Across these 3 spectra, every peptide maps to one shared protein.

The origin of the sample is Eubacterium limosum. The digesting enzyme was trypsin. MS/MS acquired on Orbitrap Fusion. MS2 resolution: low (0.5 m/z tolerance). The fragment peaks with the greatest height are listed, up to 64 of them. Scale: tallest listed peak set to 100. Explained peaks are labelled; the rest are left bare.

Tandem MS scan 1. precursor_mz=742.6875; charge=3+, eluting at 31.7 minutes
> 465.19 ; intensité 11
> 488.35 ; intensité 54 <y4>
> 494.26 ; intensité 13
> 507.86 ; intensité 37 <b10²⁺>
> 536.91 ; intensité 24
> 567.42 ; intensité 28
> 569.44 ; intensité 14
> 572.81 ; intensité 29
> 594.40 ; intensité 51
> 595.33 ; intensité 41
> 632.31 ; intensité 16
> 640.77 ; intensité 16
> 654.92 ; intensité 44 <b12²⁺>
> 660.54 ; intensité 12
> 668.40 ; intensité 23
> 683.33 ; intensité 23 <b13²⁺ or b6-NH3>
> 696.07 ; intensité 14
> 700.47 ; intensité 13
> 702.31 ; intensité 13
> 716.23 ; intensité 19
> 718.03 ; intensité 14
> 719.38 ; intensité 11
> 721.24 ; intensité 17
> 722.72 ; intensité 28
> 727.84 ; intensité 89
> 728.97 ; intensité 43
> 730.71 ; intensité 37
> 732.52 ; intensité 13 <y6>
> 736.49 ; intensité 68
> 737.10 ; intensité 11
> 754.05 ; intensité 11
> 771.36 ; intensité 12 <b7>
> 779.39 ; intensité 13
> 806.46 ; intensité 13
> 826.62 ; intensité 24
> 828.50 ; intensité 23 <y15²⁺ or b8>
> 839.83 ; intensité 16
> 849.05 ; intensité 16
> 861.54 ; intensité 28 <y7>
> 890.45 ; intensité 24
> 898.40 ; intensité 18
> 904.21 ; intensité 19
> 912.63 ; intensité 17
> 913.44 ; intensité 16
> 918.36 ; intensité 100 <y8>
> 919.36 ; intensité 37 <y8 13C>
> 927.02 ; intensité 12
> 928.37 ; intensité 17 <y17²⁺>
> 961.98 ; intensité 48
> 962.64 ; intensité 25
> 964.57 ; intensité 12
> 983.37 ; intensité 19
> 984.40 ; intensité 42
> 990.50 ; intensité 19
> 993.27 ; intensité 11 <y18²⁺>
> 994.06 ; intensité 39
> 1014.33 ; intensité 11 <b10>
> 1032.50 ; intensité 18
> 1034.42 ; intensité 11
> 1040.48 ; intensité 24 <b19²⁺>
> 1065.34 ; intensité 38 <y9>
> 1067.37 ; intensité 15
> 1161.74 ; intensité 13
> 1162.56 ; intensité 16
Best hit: LKEAEEAGADFFGEDEIIDK
Match probability: 99%

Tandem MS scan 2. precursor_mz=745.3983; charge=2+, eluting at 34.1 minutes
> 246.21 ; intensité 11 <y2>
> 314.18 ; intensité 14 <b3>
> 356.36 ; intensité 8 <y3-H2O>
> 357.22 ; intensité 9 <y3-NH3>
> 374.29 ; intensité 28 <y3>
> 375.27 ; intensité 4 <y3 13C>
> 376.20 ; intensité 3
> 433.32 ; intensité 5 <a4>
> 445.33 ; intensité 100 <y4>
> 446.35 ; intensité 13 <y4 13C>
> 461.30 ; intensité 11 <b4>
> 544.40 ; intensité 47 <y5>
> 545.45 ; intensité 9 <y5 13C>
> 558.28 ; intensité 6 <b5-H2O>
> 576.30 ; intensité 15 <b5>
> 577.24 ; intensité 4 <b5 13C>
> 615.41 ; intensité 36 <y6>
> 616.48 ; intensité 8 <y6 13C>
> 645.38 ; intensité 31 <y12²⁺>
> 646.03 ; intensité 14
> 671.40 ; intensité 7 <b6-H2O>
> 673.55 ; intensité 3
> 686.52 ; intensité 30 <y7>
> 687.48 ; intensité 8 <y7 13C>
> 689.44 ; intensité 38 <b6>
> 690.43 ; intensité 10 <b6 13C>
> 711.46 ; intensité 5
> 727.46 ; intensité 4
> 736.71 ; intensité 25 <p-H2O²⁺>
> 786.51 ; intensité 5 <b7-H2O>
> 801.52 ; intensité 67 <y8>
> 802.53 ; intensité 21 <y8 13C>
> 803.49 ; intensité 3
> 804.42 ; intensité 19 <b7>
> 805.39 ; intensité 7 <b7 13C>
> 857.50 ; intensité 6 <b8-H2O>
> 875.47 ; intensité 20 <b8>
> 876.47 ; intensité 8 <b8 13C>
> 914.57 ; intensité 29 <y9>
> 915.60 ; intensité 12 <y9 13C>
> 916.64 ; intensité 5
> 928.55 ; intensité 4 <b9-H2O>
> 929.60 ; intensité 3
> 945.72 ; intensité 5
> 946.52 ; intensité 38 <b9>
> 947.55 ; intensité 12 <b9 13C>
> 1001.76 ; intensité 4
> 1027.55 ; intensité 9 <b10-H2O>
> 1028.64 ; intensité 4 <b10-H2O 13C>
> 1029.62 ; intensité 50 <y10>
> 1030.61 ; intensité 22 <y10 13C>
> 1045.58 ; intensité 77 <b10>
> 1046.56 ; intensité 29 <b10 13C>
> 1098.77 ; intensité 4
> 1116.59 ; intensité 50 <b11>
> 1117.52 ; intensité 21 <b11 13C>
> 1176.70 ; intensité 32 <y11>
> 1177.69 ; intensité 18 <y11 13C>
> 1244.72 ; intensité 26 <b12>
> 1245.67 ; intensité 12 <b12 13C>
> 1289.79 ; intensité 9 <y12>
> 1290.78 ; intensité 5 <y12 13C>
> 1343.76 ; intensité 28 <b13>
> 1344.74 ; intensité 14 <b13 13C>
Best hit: AELFDLDAAVAQVK
Match probability: 99%

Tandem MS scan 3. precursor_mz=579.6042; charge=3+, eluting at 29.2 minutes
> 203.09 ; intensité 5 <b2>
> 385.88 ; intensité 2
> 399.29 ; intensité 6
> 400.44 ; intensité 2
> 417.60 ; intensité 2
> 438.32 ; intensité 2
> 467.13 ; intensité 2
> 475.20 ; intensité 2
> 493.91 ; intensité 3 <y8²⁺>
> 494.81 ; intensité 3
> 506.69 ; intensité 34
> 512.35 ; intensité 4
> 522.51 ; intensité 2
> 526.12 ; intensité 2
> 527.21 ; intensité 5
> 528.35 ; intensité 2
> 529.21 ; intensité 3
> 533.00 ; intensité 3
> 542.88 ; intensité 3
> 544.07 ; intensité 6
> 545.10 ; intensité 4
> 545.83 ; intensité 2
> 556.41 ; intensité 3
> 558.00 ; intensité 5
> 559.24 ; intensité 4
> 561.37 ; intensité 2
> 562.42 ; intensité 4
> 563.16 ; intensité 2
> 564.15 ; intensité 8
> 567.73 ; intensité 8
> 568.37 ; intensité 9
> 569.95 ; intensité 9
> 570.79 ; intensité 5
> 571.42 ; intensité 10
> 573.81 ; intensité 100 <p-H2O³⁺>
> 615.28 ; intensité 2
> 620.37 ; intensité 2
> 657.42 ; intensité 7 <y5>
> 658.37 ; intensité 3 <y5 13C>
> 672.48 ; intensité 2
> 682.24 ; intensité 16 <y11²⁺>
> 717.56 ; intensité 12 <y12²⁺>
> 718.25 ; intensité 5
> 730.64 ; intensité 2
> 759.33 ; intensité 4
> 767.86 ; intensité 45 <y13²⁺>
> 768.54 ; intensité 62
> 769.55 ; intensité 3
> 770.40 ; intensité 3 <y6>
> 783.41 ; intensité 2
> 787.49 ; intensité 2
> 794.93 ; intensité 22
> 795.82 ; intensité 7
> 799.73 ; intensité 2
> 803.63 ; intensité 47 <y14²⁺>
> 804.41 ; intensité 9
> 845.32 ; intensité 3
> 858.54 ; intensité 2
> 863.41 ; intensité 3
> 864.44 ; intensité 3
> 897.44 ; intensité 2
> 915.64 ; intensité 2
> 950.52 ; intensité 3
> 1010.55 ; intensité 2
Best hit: MATANFDESIEMHIK
Match probability: 99%

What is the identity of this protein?
Large ribosomal subunit protein uL1 (rplA, A0AAC9W2D1).

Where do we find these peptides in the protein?
AELFDLDAAVAQVK (17-30), MATANFDESIEMHIK (32-46), LKEAEEAGADFFGEDEIIDK (83-102).

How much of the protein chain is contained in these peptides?
Coverage 21% (49/229 residues).